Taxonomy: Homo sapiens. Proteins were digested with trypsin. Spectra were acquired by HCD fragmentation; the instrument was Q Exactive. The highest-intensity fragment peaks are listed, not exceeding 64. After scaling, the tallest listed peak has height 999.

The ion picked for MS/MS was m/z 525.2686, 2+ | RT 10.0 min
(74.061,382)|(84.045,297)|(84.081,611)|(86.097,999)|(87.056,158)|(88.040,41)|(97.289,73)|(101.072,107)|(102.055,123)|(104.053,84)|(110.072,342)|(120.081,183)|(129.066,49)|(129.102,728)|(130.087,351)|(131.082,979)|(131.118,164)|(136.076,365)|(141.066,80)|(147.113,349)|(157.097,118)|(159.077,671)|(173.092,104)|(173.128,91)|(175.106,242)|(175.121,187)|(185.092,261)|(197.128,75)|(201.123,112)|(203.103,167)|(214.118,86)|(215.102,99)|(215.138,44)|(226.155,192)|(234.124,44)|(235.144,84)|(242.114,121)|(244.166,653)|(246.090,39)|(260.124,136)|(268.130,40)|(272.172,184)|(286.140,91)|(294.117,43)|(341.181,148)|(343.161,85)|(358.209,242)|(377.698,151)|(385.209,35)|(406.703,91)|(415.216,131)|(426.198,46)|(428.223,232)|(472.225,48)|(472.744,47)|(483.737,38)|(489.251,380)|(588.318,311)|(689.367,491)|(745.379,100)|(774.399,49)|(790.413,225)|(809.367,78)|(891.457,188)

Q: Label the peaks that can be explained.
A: y1 +K (147.113); y2 +P (244.166); y3 +N (358.209); y4 +M (489.251); y5 +V (588.318); y6 +T (689.367); y7 +T (790.413); y8 +T (891.457); b2 +SA (159.077); b3 +T (260.124); y1-H2O (129.102); y1-NH3 (130.087); y2-H2O (226.155); y3-NH3 (341.181); y4-NH3 (472.225); y9-H2O 2+ (472.744); b2-H2O (141.066); b3-H2O (242.114); b4-H2O (343.161); a2 (131.082); int AT (173.092); int TV-CO (173.128); int TT-CO (175.106); int TT-H2O (185.092); int TV (201.123); int TT (203.103); int MN (246.090); imm. T (74.061); imm. K-NH3 (84.081); imm. N (87.056); imm. M (104.053)

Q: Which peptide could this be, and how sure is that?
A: SATTTVMNPK - secure, 99%

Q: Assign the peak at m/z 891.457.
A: m/z 891.457 is identified as y8, representing the last 8 residues (TTTVMNPK), charge 1+.